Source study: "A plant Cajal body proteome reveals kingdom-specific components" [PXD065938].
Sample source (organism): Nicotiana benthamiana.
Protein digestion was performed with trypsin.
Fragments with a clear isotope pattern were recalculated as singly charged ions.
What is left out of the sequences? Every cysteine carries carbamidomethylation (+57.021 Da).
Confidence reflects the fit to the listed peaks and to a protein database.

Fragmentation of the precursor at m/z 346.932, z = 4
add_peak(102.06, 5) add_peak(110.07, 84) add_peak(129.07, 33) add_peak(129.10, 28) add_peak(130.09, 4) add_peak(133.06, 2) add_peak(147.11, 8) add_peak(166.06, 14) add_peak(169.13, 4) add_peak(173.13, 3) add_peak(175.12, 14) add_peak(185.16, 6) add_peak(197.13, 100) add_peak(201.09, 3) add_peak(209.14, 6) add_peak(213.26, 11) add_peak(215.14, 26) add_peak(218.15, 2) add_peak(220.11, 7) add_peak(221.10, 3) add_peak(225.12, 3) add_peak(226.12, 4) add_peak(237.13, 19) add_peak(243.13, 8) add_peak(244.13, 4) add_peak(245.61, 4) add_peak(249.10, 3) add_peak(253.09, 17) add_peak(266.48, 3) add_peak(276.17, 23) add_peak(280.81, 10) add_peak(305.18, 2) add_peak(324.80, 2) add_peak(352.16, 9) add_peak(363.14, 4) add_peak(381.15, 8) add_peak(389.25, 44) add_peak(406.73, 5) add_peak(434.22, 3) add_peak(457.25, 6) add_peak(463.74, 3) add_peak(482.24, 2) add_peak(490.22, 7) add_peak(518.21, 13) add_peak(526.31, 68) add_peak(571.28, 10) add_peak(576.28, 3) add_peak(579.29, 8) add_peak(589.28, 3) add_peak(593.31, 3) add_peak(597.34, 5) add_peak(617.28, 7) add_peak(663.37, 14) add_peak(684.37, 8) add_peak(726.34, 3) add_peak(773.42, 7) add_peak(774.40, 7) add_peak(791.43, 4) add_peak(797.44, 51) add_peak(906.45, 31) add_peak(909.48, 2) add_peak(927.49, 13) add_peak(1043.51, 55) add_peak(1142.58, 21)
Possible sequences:
1) EIVHDQHHLTR - high
PTMs: none; Formula: C59H93N21O18; Monoisotopic mass: 1383.7007 Da; Explained intensity: 55%
Assigned peaks: 175.12 y1, 276.17 y2, 389.25 y3, 526.31 y4, 663.37 y5, 791.43 y6, 906.45 y7, 1043.51 y8, 1142.58 y9, 243.13 b2, 773.42 y6-H2O, 774.40 y6-NH3, 225.12 b2-H2O, 576.28 b5-H2O, 102.06 a1, 215.14 a2, 209.14 int. VH-CO, 237.13 int. VH, 253.09 int. HD, 352.16 int. VHD, 381.15 int. HDQ, 518.21 int. HDQH, 110.07 Imm-H